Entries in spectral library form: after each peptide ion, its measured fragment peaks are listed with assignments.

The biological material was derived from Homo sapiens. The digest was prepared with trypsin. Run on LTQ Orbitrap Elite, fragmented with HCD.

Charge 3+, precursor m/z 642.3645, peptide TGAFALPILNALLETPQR
(120.081 11) (imm(F))
(121.101 2)
(121.852 2)
(123.080 3)
(133.085 4)
(134.096 13)
(137.096 2)
(139.075 2)
(158.092 3) (y1-NH3)
(159.076 10) (b2)
(165.048 16)
(174.128 13)
(175.118 14) (y1)
(183.149 13) (int(LP-CO))
(185.128 3) (int(AL))
(186.275 3)
(198.127 3)
(199.132 3)
(211.143 10) (int(LP))
(212.143 10)
(227.084 25)
(228.134 6) (int(LN))
(230.113 17) (b3)
(243.132 3) (int(LE))
(245.095 28)
(295.220 3)
(298.175 3)
(299.171 10) (int(LNA))
(307.147 12) (y5-NH3²⁺)
(307.216 100)
(307.249 5)
(317.131 4)
(319.147 4)
(324.226 4) (int(LPI))
(329.132 3)
(335.143 5)
(336.151 4)
(337.157 14)
(347.171 3) (int(GAFA))
(376.183 36)
(383.203 15) (y3-NH3)
(387.315 4)
(400.228 23) (y3)
(403.195 4)
(414.695 4)
(430.204 5) (b5-H2O)
(438.271 9) (int(PILN))
(448.219 12) (b5)
(478.321 41)
(501.275 32) (y4)
(509.306 6) (int(PILNA))
(516.286 3)
(528.337 9)
(533.309 4) (a6)
(543.296 5) (b6-H2O)
(544.289 3)
(561.304 9) (b6)
(612.311 6) (y5-H2O)
(624.280 4)
(627.333 5)
(630.319 35) (y5)
(658.355 10) (b7)
(743.401 48) (y6)
(856.493 26) (y7)
(927.522 11) (y8)
(1041.575 15) (y9)
(1154.643 5) (y10)
Assignment confidence: 0.99

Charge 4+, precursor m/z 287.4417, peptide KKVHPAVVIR
(124.999 13)
(129.102 16) (b2²⁺)
(130.096 2)
(135.080 5)
(136.075 16)
(141.101 15) (int(PA-CO))
(143.118 3)
(147.113 2)
(156.113 13)
(156.902 3)
(157.109 2) (y1-H2O)
(158.092 12) (y1-NH3)
(160.976 16)
(162.973 3)
(169.097 21) (int(PA))
(175.119 100) (y1)
(177.067 5)
(182.063 2)
(185.164 11)
(186.123 4)
(199.169 32)
(206.135 4)
(211.811 3)
(221.138 3)
(222.968 10)
(224.965 17)
(227.642 4)
(235.118 3) (int(HP))
(237.134 5) (int(VH))
(238.652 4) (b4-NH3²⁺)
(239.158 3)
(253.165 5)
(257.093 6)
(271.175 18) (y2-NH3)
(273.182 4)
(281.696 4)
(295.692 11) (b5²⁺)
(308.699 37)
(317.213 46)
(322.696 33) (b6-NH3²⁺)
(331.210 74) (b6²⁺)
(358.233 12)
(365.227 5) (int(KVH))
(366.747 20)
(372.232 6) (b7-NH3²⁺)
(380.744 23) (b7²⁺)
(387.270 38) (y3)
(393.221 5)
(397.252 5)
(475.315 4) (b4-H2O)
(476.301 4) (b4-NH3)
(493.323 24) (b4)
(519.341 4)
(533.320 13)
(564.356 18)
(592.392 10)
(632.386 4)
(661.413 4) (b6)
(663.430 4)
Assignment confidence: 0.99